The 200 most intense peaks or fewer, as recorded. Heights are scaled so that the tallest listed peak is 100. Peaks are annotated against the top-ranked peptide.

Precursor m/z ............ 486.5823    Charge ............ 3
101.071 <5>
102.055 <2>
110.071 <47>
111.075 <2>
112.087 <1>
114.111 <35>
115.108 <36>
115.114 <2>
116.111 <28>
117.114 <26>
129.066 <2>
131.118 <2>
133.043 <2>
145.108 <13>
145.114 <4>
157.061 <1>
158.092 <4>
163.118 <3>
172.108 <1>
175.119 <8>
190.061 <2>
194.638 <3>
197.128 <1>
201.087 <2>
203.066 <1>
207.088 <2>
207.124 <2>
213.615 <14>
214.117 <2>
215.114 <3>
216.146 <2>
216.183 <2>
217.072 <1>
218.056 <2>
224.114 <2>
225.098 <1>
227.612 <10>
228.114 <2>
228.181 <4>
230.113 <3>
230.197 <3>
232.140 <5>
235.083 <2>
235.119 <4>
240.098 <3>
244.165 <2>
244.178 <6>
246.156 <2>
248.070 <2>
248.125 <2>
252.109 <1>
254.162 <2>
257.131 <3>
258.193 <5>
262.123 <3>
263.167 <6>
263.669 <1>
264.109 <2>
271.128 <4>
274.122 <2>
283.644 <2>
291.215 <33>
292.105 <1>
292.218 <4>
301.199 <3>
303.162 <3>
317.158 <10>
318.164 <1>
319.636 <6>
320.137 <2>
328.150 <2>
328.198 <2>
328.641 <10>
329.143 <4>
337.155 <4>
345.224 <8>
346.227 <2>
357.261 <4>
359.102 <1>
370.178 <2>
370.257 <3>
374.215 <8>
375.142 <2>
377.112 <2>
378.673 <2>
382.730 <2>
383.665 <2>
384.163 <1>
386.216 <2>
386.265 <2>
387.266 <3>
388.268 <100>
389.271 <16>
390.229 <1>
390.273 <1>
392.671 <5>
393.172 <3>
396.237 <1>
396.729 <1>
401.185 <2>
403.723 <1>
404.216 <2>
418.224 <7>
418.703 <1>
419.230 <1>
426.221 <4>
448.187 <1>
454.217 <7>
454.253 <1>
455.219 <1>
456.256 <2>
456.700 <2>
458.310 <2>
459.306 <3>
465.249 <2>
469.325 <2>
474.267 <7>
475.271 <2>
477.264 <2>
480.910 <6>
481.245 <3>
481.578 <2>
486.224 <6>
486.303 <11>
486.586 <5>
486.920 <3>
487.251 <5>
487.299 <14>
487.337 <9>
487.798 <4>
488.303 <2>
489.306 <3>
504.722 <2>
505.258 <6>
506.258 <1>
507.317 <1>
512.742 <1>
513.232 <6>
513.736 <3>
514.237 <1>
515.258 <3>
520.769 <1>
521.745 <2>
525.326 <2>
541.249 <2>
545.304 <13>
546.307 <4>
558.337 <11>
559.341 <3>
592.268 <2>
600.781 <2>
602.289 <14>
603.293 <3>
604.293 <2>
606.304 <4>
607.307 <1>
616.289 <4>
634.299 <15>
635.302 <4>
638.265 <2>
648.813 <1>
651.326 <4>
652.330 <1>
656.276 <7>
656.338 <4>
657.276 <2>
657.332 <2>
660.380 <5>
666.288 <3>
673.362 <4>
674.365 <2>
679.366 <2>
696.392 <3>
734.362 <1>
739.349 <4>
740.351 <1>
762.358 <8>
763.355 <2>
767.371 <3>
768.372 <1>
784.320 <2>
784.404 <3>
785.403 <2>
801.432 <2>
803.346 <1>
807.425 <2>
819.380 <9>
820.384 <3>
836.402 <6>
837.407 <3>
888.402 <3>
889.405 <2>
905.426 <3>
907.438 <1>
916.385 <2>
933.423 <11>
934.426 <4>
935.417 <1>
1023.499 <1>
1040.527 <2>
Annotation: 291.215 (y1+), 388.268 (y2+), 194.638 (y2++), 525.326 (y3+), 263.167 (y3++), 696.392 (y5+), 1040.527 (y8+), 520.769 (y8++), 600.781 (y9++), 258.193 (b1+), 418.224 (b2+), 505.258 (b3+), 634.299 (b4+), 762.358 (b5+), 819.380 (b6+), 933.423 (b7+), 370.257 (y2-H2O+), 507.317 (y3-H2O+), 679.366 (y5-NH3+), 807.425 (y6-NH3+), 404.216 (y6-NH3++), 1023.499 (y8-NH3+), 592.268 (y9-NH3++), 616.289 (b4-H2O+), 230.197 (a1+), 390.229 (a2+), 477.264 (a3+), 606.304 (a4+), 734.362 (a5+), 905.426 (a7+), 480.910 (precursor-NH3+++), 486.586 (precursor+++), 207.124 (int HP-CO), 224.114 (int NH-CO), 235.119 (int HP), 248.070 (int C(cam)S), 252.109 (int NH), 359.102 (int C(cam)SE-H2O), 377.112 (int C(cam)SE), 101.071 (imm. Q), 102.055 (imm. E), 110.071 (imm. H), 133.043 (imm. C(cam)), 145.108 (intact tag), 114.111 (reporter), 115.108 (reporter), 115.114 (reporter), 116.111 (reporter), 117.114 (reporter), 111.075 (imm. H M+1), 263.669 (y3++ M+1), 292.218 (y1+ M+1), 389.271 (y2+ M+1), 390.273 (y2+ M+2), 419.230 (b2+ M+1), 481.245 (precursor-NH3+++ M+1), 481.578 (precursor-NH3+++ M+2), 486.920 (precursor+++ M+1), 506.258 (b3+ M+1), 607.307 (a4+ M+1), 635.302 (b4+ M+1), 763.355 (b5+ M+1), 820.384 (b6+ M+1), 934.426 (b7+ M+1)
Matches:
* (itraq4)-LC(cam)SEQGNHPK(itraq4) (prob. 99%)
Modified residues: an iTRAQ 4-plex tag on the N-terminus, carbamidomethylation on C2 and an iTRAQ 4-plex tag on K10
Elemental formula: C55[13C]6H100N18[15N]2O19S
Monoisotopic mass: 1456.7336 Da
Precursor error: -5.9 ppm
Backbone bonds with an ion: 9 of 9
Taxon: Mus musculus

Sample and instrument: Taxon: Mus musculus. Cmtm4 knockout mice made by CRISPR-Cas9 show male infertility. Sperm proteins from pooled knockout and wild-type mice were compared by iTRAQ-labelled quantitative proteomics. Sample details: material: sperm; itraq mix: Cmtm4 knockout and wild type. The peptides result from digestion with trypsin. Data acquired on Q Exactive.